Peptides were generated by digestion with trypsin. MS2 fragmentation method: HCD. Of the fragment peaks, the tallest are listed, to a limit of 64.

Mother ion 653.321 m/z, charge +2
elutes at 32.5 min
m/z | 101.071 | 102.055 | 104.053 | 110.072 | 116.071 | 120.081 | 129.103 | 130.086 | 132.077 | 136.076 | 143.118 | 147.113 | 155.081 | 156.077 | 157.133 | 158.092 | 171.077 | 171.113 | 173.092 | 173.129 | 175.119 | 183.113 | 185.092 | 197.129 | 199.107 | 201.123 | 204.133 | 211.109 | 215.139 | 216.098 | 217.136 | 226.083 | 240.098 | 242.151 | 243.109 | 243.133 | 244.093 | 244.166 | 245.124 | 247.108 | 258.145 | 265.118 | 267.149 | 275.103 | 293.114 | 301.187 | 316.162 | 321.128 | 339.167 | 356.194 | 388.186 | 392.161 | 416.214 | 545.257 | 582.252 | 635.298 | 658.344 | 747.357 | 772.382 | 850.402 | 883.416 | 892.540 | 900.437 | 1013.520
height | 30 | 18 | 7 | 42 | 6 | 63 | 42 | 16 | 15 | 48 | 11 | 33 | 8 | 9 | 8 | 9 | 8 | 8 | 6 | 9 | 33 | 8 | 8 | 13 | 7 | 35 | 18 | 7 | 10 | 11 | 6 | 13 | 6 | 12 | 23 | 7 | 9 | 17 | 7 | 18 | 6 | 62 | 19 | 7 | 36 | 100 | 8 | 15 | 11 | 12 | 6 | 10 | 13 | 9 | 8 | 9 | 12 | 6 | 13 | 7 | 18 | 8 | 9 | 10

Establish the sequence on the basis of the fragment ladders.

The precursor sits at m/z 653.321 with charge 2+, so the neutral mass is 1304.627 Da.

Reading the y ions from the C-terminus, with water plus a proton (19.018) as the start:
y1 147.113: +128.095 = K
y2 204.133: +57.020 = G
y3 301.187: +97.054 = P
y4 416.214: +115.027 = D
y5 545.257: +129.043 = E
y6 658.344: +113.087 = L/I
y7 772.382: +114.038 = N
y8 900.437: +128.055 = Q
y9 1013.520: +113.083 = L/I
What is left from the last y ion to MH+: 292.11 = a gap, perhaps E + Y

What the steps support is [292.11 Da]LQNLEDPGK; they leave the rest open. Leu and Ile weigh the same, so both are written L.

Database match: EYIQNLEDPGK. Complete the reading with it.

292.11: EY, 292.106 by calculation
Calculated mass 1304.625 Da; observed 1304.627 Da.

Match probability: 99%
Explained peaks:
* 101.07 = Imm-Q
* 102.06 = a1
* 129.10 = y1-18
* 130.09 = y1-17
* 136.08 = Imm-Y
* 147.11 = y1
* 204.13 = y2
* 265.12 = a2
* 275.10 = b2-18
* 293.11 = b2
* 301.19 = y3
* 356.19 = int. IQN
* 388.19 = b3-18
* 416.21 = y4
* 545.26 = y5
* 658.34 = y6
* 772.38 = y7
* 883.42 = y8-17
* 900.44 = y8
* 1013.52 = y9